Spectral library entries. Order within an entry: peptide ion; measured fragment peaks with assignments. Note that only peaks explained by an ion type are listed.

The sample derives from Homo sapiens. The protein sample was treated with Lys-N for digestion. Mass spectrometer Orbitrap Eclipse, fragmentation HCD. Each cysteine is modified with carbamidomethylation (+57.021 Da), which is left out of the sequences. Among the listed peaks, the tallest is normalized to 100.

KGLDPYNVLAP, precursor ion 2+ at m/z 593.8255
(136.075 6) imm(Y)
(185.126 1) internal-LA
(187.107 52) y2
(337.677 2) b6^2
(375.166 10) internal-PYN
(394.698 17) b7^2
(414.233 15) b4
(444.232 6) b8^2
(474.232 8) internal-PYNV
(511.285 5) b5
(587.315 2) internal-PYNVL
(674.346 12) b6
(771.368 6) b7-17
(788.391 67) b7
(859.462 10) a8
(887.458 100) b8
(972.547 6) a9
(982.532 3) b9-18
(983.515 7) b9-17
(1000.543 31) b9
(1043.585 6) a10
(1053.573 2) b10-18
(1054.551 3) b10-17
(1071.581 27) b10
P(correct): 0.99

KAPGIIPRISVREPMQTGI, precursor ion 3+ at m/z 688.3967
(132.101 1) y1
(155.081 2) internal-PG
(182.128 3) b2-18
(183.113 2) b2-17
(189.123 3) y2
(200.140 7) b2
(268.165 2) internal-PGI
(290.173 1) y3
(622.019 8) y17^3
(622.354 10) y17^3 isotope
(682.724 2) p-17^3
(742.403 4) y13^2
(798.946 4) y14^2
(855.499 2) y15^2
(884.003 17) y16^2
(924.019 3) y17-17^2
(932.525 100) y17^2
(959.047 1) y18-18^2
(968.043 30) y18^2
P(correct): 0.99